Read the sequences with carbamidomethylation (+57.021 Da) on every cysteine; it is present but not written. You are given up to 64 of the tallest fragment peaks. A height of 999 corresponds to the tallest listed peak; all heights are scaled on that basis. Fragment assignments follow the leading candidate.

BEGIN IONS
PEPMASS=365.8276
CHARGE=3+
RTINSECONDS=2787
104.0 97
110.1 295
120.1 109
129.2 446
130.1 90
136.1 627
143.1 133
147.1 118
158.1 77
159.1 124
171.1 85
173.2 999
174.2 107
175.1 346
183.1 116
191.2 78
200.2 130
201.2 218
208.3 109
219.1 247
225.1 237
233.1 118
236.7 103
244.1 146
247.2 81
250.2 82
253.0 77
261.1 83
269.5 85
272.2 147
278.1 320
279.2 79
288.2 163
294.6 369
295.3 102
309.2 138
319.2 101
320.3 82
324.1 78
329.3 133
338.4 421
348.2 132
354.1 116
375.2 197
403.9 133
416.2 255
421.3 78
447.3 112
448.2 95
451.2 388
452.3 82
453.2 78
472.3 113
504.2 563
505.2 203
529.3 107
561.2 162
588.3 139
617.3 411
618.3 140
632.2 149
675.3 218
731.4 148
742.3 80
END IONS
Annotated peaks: 136.1 imm. Y; 338.4 y(5)²⁺; 451.2 y(3); 294.6 y(4)²⁺; 175.1 y(1); 110.1 imm. H; 675.3 y(5); 288.2 y(2); 588.3 y(4); 403.9 y(6)²⁺; 104.0 imm. M; 452.3 y(3)+i; 421.3 b(3); 158.1 y(1)-NH3
Suggested sequence: ECMSHYLR - secure, 99%
Chemical formula: C45H70N14O14S2
Theoretical neutral mass: 1094.4637 Da
Error: -2.5 ppm
Share of listed intensity explained: 29%
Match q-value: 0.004
Neutral mass: 1094.461 Da
Order not fixed by the main ion series: E1-C2

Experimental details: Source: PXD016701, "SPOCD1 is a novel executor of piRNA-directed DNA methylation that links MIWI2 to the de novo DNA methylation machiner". Material from Mus musculus was analysed. Conditions of this sample: material: foetal testis; time: embryonic day 16.5; genotype: wild type; treatment: benzonase; extract: anti-HA immunoprecipitation. Protein digestion was performed with trypsin. Fragmentation: HCD; instrument: Orbitrap Fusion Lumos. The fragment scans are low resolution (about ±0.5 m/z).